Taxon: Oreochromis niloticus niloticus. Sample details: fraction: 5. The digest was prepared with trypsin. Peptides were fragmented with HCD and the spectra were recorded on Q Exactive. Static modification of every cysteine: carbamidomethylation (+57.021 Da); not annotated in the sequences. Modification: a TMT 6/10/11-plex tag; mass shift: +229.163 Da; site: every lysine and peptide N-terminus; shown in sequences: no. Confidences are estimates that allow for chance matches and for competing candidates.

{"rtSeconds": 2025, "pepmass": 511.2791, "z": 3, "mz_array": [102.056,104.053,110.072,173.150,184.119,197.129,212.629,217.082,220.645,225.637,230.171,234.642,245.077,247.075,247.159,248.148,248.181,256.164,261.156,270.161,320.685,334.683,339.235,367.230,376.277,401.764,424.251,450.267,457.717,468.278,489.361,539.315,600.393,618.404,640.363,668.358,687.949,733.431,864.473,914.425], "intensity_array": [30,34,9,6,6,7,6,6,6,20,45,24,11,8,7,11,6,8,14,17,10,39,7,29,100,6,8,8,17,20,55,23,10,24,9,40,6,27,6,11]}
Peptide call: HTAEMDELK
Posterior probability: 99%
Modifications: only the fixed ones | Mass error: +2.4 ppm | Intensity explained: 88% | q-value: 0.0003 | Neutral mass: 1530.815 Da
Fragment annotation:
mz,ion
376.277,y(1)
489.361,y(2)
618.404,y(3)
733.431,y(4)
864.473,y(5)
367.230,b(1)
184.119,b(1)²⁺
468.278,b(2)
234.642,b(2)²⁺
539.315,b(3)
270.161,b(3)²⁺
668.358,b(4)
334.683,b(4)²⁺
914.425,b(6)
457.717,b(6)²⁺
600.393,y(3)-H2O
450.267,b(2)-H2O
225.637,b(2)-H2O²⁺
261.156,b(3)-H2O²⁺
339.235,a(1)
640.363,a(4)
217.082,internal DE-CO
245.077,internal DE
247.075,internal MD
102.056,immonium E
104.053,immonium M
110.072,immonium H
230.171,whole tag